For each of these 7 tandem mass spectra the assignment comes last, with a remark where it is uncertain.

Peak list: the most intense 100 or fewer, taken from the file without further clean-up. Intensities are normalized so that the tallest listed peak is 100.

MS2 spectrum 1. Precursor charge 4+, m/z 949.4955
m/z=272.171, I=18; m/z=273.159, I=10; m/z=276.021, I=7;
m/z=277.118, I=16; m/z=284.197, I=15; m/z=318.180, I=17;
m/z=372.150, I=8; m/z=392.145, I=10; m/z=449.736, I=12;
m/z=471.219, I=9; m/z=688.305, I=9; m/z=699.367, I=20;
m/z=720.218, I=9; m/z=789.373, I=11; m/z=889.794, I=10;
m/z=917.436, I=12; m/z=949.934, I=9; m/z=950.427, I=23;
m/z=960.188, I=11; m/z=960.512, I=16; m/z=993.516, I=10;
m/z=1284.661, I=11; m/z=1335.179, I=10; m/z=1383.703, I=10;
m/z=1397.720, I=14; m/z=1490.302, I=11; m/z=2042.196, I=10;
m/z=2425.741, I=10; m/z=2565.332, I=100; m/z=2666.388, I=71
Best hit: VAFEDNAAVLVTPEGEIKGTDIKGPVASEAAEKWPR (toss-up)
Matched peaks:
m/z 272.171: y2+
m/z 277.118: FE internal
m/z 284.197: AVL internal
m/z 318.180: b3+
m/z 372.150: DNAA internal
m/z 392.145: FED internal
m/z 699.367: y13++
m/z 917.436: b9+
m/z 960.188: y27+++
m/z 1397.720: y13+
m/z 2565.332: y24+
m/z 2666.388: y25+

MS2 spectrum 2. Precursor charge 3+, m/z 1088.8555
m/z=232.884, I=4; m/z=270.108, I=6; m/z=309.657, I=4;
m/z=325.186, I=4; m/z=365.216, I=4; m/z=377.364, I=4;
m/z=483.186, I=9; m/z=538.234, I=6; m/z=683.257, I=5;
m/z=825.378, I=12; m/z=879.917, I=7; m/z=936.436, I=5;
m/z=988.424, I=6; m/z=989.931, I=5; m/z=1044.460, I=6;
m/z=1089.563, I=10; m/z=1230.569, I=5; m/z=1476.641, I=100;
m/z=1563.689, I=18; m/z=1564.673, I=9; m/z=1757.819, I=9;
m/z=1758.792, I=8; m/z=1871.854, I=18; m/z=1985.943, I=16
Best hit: ALASESEANFFIINGPEIMNKYYGETEAR (toss-up)
Matched peaks:
m/z 325.186: b4-H2O+
m/z 825.378: y7+
m/z 936.436: y16++
m/z 988.424: y8+
m/z 1230.569: y10+
m/z 1757.819: y15+
m/z 1871.854: y16+

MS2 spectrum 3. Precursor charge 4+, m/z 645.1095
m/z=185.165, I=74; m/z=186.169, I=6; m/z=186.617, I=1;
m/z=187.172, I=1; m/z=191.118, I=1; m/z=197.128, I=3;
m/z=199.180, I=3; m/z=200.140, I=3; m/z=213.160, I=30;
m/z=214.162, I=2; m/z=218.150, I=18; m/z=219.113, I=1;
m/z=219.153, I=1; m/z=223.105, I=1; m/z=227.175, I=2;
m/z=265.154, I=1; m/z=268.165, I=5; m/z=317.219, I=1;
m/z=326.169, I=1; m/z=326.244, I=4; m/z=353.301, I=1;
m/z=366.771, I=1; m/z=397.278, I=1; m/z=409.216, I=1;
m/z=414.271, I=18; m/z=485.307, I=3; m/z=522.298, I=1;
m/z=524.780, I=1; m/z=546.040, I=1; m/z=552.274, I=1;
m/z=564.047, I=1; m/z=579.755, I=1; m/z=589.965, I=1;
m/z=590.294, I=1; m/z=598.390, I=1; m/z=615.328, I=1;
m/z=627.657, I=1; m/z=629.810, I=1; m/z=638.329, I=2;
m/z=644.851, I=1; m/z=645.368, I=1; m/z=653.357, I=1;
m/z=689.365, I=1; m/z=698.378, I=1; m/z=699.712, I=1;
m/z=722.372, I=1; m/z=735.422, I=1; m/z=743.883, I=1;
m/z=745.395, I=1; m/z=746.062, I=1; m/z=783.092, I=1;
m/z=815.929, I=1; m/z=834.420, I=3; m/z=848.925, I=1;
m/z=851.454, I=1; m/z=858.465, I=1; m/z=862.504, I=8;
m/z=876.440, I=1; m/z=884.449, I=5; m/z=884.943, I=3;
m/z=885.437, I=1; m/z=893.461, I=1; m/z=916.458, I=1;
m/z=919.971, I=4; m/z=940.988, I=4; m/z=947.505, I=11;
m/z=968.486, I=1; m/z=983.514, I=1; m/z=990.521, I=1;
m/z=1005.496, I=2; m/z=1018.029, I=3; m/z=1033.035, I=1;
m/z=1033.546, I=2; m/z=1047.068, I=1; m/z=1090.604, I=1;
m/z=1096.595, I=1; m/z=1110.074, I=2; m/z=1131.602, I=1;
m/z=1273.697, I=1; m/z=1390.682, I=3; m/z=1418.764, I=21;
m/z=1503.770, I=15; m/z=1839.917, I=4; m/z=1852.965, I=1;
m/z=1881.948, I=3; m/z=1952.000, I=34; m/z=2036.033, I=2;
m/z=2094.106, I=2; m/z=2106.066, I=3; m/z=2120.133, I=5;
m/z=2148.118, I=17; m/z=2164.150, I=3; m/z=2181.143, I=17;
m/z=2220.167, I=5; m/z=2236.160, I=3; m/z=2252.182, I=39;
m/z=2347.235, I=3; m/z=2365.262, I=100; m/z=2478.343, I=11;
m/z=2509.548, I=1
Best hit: VILASHLGRPDGRDIDYTLAPVAK (very likely)
Matched peaks:
m/z 185.165: a2+
m/z 186.169: a2+ isotope
m/z 187.172: a2+ 2nd isotope
m/z 197.128: PV internal
m/z 199.180: IL-CO internal
m/z 200.140: y2-H2O+
m/z 213.160: b2+
m/z 214.162: b2+ isotope
m/z 218.150: y2+
m/z 219.153: y2+ isotope
m/z 227.175: IL internal
m/z 268.165: APV internal
m/z 317.219: y3+
m/z 326.244: b3+
m/z 397.278: b4+
m/z 409.216: LASH internal
m/z 414.271: y4+
m/z 485.307: y5+
m/z 598.390: y6+
m/z 615.328: y17+++
m/z 698.378: b19+++
m/z 815.929: y15++
m/z 858.465: b16++
m/z 862.504: y8+
m/z 990.521: b18++
m/z 1047.068: b19++
m/z 1418.764: y13+
m/z 2094.106: y19+
m/z 2164.150: b20+
m/z 2181.143: y20+
m/z 2252.182: y21+
m/z 2347.235: y22-H2O+
m/z 2365.262: y22+
m/z 2478.343: y23+

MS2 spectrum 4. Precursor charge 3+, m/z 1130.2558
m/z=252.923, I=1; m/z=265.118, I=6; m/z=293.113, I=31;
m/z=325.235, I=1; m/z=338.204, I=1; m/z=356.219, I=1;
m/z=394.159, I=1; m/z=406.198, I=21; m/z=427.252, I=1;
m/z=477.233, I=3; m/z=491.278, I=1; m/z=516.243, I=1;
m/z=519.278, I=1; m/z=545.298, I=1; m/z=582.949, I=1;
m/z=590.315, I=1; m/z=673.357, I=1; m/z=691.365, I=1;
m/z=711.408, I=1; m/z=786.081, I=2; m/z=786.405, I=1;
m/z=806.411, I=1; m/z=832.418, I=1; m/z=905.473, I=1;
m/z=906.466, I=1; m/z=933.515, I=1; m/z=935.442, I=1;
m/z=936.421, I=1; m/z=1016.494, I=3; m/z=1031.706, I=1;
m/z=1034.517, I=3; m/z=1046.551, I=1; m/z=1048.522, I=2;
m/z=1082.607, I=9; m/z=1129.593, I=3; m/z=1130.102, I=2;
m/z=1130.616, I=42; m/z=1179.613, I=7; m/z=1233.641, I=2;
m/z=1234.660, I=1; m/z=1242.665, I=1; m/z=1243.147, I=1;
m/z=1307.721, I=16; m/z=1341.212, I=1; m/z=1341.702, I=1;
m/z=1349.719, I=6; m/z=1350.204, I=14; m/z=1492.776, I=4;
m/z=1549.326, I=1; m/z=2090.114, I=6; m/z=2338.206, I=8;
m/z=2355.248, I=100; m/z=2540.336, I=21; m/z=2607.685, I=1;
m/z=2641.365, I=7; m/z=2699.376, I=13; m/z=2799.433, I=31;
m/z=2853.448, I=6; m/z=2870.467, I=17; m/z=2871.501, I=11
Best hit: YELLATGTGQPPAPQSVEEIPQPPLQQSTRR (very likely)
Matched peaks:
m/z 265.118: a2+
m/z 293.113: b2+
m/z 356.219: ELL internal
m/z 406.198: b3+
m/z 427.252: ELLA internal
m/z 519.278: b4+
m/z 590.315: b5+
m/z 673.357: b6-H2O+
m/z 691.365: b6+
m/z 906.466: b9+
m/z 1016.494: b10-H2O+
m/z 1034.517: b10+
m/z 1082.607: y9+
m/z 1233.641: y22-NH3++
m/z 1307.721: y11+
m/z 1349.719: y25++
m/z 2090.114: y18+
m/z 2338.206: y21-NH3+
m/z 2355.248: y21+
m/z 2540.336: y23+
m/z 2641.365: y24+
m/z 2799.433: y26+
m/z 2853.448: b27-NH3+
m/z 2870.467: b27+

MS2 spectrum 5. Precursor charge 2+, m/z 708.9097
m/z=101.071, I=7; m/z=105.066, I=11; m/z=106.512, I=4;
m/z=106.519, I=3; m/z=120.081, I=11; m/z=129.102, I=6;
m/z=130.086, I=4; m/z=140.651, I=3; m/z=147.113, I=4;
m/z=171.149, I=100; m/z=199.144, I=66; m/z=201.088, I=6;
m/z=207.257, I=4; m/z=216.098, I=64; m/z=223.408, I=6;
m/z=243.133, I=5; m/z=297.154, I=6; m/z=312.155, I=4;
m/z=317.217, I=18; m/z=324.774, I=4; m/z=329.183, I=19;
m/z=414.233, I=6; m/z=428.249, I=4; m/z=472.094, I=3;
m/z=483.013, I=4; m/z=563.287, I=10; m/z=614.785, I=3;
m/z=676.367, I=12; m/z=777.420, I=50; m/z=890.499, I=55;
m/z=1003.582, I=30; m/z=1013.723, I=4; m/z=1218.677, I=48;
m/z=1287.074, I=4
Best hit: VVSQLLTLMDGIK (near certain)
Matched peaks:
m/z 101.071: immonium Q
m/z 129.102: y1-H2O+
m/z 130.086: y1-NH3+
m/z 147.113: y1+
m/z 171.149: a2+
m/z 199.144: b2+
m/z 216.098: SQ internal
m/z 317.217: y3+
m/z 329.183: SQL internal
m/z 414.233: b4+
m/z 428.249: VSQL internal
m/z 563.287: y5+
m/z 676.367: y6+
m/z 777.420: y7+
m/z 890.499: y8+
m/z 1003.582: y9+
m/z 1218.677: y11+

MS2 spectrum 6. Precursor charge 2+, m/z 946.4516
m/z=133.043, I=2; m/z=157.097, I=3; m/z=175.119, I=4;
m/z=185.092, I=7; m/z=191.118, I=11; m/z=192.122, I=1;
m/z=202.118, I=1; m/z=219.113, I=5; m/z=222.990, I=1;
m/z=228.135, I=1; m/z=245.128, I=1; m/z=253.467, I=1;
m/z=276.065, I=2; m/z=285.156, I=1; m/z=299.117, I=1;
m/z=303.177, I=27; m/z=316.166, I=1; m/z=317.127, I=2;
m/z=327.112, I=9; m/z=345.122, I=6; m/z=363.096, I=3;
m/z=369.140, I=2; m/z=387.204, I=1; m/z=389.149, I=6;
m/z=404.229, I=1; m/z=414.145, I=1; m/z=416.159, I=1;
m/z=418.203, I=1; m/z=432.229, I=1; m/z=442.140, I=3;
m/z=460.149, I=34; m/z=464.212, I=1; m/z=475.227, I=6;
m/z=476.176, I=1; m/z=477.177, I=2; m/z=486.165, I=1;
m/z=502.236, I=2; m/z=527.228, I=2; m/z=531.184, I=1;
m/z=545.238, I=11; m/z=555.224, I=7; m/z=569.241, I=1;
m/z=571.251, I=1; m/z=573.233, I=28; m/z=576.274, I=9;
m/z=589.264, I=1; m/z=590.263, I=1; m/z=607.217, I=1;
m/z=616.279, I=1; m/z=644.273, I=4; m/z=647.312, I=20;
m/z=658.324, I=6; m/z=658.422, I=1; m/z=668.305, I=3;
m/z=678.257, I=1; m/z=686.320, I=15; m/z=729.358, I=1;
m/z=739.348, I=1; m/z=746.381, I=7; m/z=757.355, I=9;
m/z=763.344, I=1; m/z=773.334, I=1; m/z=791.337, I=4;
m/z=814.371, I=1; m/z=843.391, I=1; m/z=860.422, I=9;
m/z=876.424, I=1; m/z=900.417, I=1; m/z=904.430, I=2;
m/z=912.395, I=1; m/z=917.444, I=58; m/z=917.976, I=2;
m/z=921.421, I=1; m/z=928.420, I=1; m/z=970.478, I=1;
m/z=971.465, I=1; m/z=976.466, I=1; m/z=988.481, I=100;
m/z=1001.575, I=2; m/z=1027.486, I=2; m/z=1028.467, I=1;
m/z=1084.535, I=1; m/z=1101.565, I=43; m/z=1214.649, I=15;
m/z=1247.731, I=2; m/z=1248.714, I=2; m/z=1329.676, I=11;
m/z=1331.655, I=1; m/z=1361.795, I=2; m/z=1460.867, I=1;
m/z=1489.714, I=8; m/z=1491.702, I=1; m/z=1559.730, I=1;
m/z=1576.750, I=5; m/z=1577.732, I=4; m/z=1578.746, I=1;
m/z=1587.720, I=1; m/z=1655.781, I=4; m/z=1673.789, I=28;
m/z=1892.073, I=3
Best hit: AFPSC(+57.02)DLIAGNVATGDGAR (near certain)
Matched peaks:
m/z 133.043: immonium C(cam)
m/z 157.097: PS-CO internal
m/z 175.119: y1+
m/z 185.092: PS internal
m/z 191.118: a2+
m/z 192.122: a2+ isotope
m/z 219.113: b2+
m/z 245.128: FP internal
m/z 276.065: C(+57.02)D internal
m/z 285.156: NVA internal
m/z 303.177: y3+
m/z 316.166: b3+
m/z 327.112: PSC(+57.02)-H2O internal
m/z 345.122: PSC(+57.02) internal
m/z 363.096: SC(+57.02)D internal
m/z 389.149: C(+57.02)DL internal
m/z 418.203: y4+
m/z 460.149: PSC(+57.02)D internal
m/z 475.227: y5+
m/z 502.236: C(+57.02)DLI internal
m/z 573.233: PSC(+57.02)DL internal
m/z 576.274: y6+
m/z 647.312: y7+
m/z 678.257: b6+
m/z 686.320: PSC(+57.02)DLI internal
m/z 729.358: y8-NH3+
m/z 746.381: y8+
m/z 763.344: a7+
m/z 773.334: b7-H2O+
m/z 791.337: b7+
m/z 843.391: y9-NH3+
m/z 860.422: y9+
m/z 876.424: a8+
m/z 900.417: y10-NH3+
m/z 904.430: b8+
m/z 917.444: y10+
m/z 970.478: y11-H2O+
m/z 988.481: y11+
m/z 1084.535: y12-NH3+
m/z 1101.565: y12+
m/z 1214.649: y13+
m/z 1329.676: y14+
m/z 1489.714: y15+
m/z 1576.750: y16+
m/z 1655.781: y17-H2O+
m/z 1673.789: y17+

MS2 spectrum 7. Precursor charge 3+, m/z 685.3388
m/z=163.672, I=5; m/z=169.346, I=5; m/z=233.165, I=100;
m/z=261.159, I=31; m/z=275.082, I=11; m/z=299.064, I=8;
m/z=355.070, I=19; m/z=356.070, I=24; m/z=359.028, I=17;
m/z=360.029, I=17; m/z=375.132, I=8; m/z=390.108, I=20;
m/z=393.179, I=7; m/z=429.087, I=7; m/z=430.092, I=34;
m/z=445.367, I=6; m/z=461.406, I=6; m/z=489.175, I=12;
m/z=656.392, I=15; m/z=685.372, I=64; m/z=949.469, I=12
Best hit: LFNC(+57.02)DVIATAGNKEKMDK (toss-up)
Matched peaks:
m/z 233.165: a2+
m/z 261.159: b2+
m/z 275.082: NC(+57.02) internal
m/z 375.132: C(+57.02)DV internal
m/z 390.108: NC(+57.02)D internal
m/z 393.179: y3+
m/z 489.175: NC(+57.02)DV internal
m/z 949.469: y8+

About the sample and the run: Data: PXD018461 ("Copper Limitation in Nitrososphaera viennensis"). Sample origin: Nitrososphaera viennensis EN76. Protease used: trypsin. Mass spectrometer: Q Exactive Plus. The software merged each recognised isotope cluster into one peak at charge 1.